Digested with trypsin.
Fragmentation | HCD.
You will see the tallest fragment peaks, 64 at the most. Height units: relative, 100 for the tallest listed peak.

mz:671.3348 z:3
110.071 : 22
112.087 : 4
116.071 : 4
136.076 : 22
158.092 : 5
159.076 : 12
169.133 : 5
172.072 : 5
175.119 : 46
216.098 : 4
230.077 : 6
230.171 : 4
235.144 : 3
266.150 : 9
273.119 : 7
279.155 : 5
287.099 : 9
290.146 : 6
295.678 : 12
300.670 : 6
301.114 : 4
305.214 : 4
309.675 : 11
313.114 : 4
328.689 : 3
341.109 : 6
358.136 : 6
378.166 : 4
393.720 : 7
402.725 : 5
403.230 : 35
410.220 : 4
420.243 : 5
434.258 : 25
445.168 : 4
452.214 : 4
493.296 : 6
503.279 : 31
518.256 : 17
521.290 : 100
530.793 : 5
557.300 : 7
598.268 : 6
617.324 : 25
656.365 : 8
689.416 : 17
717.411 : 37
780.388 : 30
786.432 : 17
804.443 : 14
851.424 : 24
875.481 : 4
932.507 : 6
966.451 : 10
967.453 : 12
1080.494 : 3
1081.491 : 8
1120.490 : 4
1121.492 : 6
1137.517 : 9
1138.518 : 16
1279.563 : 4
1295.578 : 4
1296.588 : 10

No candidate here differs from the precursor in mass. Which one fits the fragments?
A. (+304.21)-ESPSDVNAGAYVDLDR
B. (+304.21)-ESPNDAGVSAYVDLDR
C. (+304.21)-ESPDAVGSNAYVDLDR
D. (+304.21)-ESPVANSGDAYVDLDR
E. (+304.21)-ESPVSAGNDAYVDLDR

Choice E ((+304.21)-ESPVSAGNDAYVDLDR).

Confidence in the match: 0.99
Assigned peaks: 112.087: imm(R-17) | 136.076: imm(Y) | 158.092: y1-17 | 159.076: internal SA | 172.072: internal GN | 175.119: y1 | 216.098: internal SAG | 230.077: internal ND | 273.119: y2-17 | 287.099: internal GND | 290.146: y2 | 301.114: internal NDA | 305.214: cleaved tag | 358.136: internal AGND | 378.166: internal YVD | 403.230: y3 | 434.258: b1 | 493.296: a2 | 503.279: b2-18 | 518.256: y4 | 521.290: b2 | 617.324: y5 | 689.416: a4 | 717.411: b4 | 780.388: y6 | 786.432: b5-18 | 804.443: b5 | 851.424: y7 | 875.481: b6 | 932.507: b7 | 966.451: y8 | 967.453: y8 13C | 1080.494: y9 | 1120.490: y10-17 | 1137.517: y10 | 1295.578: y12